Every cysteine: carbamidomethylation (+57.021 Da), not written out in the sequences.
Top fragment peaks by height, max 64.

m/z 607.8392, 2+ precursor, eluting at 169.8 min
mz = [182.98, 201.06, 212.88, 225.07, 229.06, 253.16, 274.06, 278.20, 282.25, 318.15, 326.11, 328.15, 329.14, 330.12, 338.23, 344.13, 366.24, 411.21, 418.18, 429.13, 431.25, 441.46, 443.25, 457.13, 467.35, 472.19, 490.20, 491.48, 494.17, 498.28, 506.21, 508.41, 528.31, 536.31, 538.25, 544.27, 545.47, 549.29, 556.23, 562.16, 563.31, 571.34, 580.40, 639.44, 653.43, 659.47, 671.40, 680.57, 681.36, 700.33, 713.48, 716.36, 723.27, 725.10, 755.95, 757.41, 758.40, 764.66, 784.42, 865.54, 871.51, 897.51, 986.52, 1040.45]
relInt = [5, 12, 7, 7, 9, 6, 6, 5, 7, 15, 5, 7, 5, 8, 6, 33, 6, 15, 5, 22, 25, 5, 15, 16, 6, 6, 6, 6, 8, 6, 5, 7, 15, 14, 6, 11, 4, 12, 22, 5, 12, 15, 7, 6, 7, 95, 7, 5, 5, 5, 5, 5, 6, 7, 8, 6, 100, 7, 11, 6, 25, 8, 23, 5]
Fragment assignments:
318.15,y2 +E[Methyl]R
431.25,y3 +L
544.27,y4 +L
659.47,y5 +D
330.12,y5²⁺
758.40,y6 +V
871.51,y7 +L
986.52,y8 +D
229.06,b2 +LD
344.13,b3 +D
457.13,b4 +L
556.23,b5 +V
671.40,b6 +D
784.42,b7 +L
897.51,b8 +L
1040.45,b9 +E[Methyl]
326.11,b3-H2O
538.25,b5-H2O
201.06,a2
429.13,a4
528.31,a5
Matches: {"LDDLVDLLE[Methyl]R": "90%"}
Mods: methylation on E9
Calculated monoisotopic mass: 1213.6554 Da
Precursor mass error: +6.9 ppm
Cleavages seen: 8 of 9
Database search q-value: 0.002

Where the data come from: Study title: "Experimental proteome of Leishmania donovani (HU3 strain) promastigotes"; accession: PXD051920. Sample species: Leishmania donovani. Experimental condition: strain: HU3; material: promastigote cells; time: mid-logarithmic growth phase; medium: RPMI with 10% fetal bovine serum and hemin. Protein cleavage by trypsin. MS instrument: LTQ Orbitrap Velos. MS2 resolution: low (0.5 m/z tolerance).